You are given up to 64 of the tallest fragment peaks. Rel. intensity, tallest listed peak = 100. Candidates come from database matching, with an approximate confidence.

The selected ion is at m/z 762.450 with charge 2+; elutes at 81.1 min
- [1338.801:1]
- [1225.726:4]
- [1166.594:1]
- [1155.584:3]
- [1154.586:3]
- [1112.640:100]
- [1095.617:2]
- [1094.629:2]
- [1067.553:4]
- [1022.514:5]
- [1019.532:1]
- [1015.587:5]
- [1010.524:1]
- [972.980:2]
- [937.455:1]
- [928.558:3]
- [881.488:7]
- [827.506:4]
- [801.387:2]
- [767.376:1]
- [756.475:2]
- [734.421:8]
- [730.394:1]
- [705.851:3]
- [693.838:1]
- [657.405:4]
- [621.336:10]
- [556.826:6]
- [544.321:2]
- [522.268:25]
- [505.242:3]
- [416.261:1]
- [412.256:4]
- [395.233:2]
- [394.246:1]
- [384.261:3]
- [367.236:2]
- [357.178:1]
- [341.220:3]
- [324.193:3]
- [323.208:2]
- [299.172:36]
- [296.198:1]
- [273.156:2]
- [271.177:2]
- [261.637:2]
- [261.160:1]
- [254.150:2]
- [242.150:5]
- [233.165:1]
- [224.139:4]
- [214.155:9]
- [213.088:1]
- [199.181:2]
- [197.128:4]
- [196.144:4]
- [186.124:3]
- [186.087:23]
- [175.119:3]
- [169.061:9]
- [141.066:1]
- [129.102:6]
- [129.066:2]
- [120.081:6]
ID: GQLIPSTAVLQLQR
Conf.: confident, 99%
Alternatives: none
Modifications: none; Elemental formula: C67H118N20O20; Explained intensity: 59%; Cleavages seen: 11 of 13
What each peak is: y1 (175.119), y3 (416.261), y4 (544.321), y5 (657.405), y6 (756.475), y7 (827.506), y8 (928.558), y9 (1015.587), y10 (1112.640), y10^2 (556.826), y11 (1225.726), y12 (1338.801), b2 (186.087), b3 (299.172), b4 (412.256), y10-H2O (1094.629), y10-NH3 (1095.617), b2-NH3 (169.061), b4-H2O (394.246), b4-NH3 (395.233), a3 (271.177), a4 (384.261), int PSTA (357.178)
Probable co-eluting peptide: QLVASGKPDSFSGEFLVPSYR, charge 3, m/z 762.06; its peaks: b2 (242.150), b3 (341.220), y4 (522.268), y5 (621.336), y6 (734.421), y7 (881.488), y9 (1067.553), y10 (1154.586)

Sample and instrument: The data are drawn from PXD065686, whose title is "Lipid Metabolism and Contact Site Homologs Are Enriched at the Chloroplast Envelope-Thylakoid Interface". Organism: Lathyrus oleraceus. The digesting enzyme was trypsin. Note that the instrument was Orbitrap Eclipse.